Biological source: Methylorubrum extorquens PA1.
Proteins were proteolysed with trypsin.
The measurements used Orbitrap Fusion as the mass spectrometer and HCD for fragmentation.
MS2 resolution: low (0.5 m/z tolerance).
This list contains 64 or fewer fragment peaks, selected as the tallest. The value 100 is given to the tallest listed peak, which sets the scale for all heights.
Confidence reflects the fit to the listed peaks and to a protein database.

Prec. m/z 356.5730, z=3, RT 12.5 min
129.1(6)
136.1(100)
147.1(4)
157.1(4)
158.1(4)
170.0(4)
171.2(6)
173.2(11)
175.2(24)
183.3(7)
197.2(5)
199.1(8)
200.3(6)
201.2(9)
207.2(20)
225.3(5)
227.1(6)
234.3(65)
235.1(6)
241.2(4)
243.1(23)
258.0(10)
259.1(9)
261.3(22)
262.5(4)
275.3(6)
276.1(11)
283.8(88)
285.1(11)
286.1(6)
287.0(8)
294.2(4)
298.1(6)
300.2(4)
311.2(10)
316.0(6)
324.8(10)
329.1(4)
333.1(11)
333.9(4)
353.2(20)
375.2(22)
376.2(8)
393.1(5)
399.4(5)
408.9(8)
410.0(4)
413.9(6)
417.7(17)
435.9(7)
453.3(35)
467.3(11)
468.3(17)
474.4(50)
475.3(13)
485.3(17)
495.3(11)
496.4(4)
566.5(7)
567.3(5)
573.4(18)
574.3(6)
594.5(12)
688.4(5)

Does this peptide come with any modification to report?
The answer is no.

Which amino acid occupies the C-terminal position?
R (arginine).

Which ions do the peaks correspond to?
129.1: a1 | 175.2: y1 | 199.1: b5+++ | 276.1: y2 | 285.1: b2 | 375.2: y3 | 376.2: y3 iso1 | 474.4: y4 | 475.3: y4 iso1 | 495.3: b4 | 496.4: b4 iso1 | 573.4: y5 | 574.3: y5 iso1 | 594.5: b5

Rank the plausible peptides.
RKPLVVVTR (98%)

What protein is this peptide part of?
D-glycerate dehydrogenase (BK022_06510, A0A1S1P7U0), residues 6 to 14.